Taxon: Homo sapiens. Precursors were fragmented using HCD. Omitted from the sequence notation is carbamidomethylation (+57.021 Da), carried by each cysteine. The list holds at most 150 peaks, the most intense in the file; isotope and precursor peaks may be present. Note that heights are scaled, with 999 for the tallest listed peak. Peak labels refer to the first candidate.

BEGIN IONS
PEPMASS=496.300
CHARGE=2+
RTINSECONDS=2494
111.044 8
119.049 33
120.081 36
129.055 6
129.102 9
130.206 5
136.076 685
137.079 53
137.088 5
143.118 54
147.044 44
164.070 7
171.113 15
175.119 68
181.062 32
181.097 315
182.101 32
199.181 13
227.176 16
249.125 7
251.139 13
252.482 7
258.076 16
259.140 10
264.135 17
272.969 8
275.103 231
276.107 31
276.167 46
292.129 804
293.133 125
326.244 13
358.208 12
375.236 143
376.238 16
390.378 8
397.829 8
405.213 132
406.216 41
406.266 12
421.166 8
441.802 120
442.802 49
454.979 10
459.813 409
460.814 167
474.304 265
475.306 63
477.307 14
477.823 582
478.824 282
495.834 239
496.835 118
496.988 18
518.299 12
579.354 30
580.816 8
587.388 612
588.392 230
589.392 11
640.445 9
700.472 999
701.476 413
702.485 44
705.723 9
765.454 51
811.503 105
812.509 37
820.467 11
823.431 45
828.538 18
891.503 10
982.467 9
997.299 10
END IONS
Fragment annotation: 136.076 [immonium Y] | 137.079 [immonium Y isotope] | 175.119 [y1] | 199.181 [internal IL-CO] | 227.176 [internal IL] | 259.140 [y2-NH3] | 264.135 [a2] | 275.103 [b2-NH3] | 276.107 [b2-NH3 isotope] | 276.167 [y2] | 292.129 [b2] | 293.133 [b2 isotope] | 326.244 [internal ILV] | 358.208 [y3-NH3] | 375.236 [y3] | 376.238 [y3 isotope] | 405.213 [b3] | 406.216 [b3 isotope] | 474.304 [y4] | 475.306 [y4 isotope] | 518.299 [b4] | 587.388 [y5] | 588.392 [y5 isotope] | 589.392 [y5 2nd isotope] | 700.472 [y6] | 701.476 [y6 isotope] | 702.485 [y6 2nd isotope] | 811.503 [y7-NH3] | 812.509 [y7-NH3 isotope] | 828.538 [y7]
Rank 1: YQILVVTR 0.99
Molecular formula: C46H78N12O12 | Monoisotopic mass: 990.5862 Da | Cleavages seen: 7 of 7 | Protein: HCLS1-binding protein 3 (HS1BP3, Q53T59) | Protein positions: 41-48 | Species: Homo sapiens | Measured neutral mass: 990.585 Da